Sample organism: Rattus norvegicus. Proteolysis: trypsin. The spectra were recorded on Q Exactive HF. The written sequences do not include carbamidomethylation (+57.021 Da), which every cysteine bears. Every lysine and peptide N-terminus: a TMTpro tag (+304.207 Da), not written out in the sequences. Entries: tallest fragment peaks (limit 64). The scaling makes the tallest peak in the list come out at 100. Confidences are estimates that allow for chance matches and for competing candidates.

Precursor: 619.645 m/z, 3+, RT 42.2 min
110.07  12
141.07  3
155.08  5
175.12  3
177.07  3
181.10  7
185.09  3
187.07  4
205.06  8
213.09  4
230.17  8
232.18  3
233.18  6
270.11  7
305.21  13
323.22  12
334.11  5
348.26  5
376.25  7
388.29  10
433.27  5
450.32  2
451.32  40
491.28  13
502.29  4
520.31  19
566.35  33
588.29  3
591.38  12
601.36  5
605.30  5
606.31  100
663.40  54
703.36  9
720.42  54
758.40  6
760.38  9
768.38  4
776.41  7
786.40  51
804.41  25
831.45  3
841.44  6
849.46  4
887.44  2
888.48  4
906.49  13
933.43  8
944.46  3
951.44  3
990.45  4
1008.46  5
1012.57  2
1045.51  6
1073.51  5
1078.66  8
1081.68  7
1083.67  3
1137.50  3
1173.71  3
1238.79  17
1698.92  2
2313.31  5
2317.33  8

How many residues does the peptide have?
12 residues long.

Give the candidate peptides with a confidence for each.
ADDPTM(ox)GEGPDK
Confidence in the match: high, 99%
Competing matches: nothing close

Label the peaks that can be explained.
451.32 -> y1, 566.35 -> y2, 663.40 -> y3, 720.42 -> y4, 849.46 -> y5, 906.49 -> y6, 376.25 -> b1, 491.28 -> b2, 606.31 -> b3, 703.36 -> b4, 804.41 -> b5, 951.44 -> b6, 1008.46 -> b7, 1137.50 -> b8, 831.45 -> y5-H2O, 888.48 -> y6-H2O, 588.29 -> b3-H2O, 786.40 -> b5-H2O, 887.44 -> b6-CH4SO, 933.43 -> b6-H2O, 944.46 -> b7-CH4SO, 990.45 -> b7-H2O, 1073.51 -> b8-CH4SO, 348.26 -> a1, 776.41 -> a5, 155.08 -> GP internal, 177.07 -> M(ox)G-CO internal, 185.09 -> DP-CO internal, 187.07 -> GE internal, 205.06 -> M(ox)G internal, 213.09 -> DP internal, 270.11 -> GPD internal, 334.11 -> M(ox)GE internal, 305.21 -> intact tag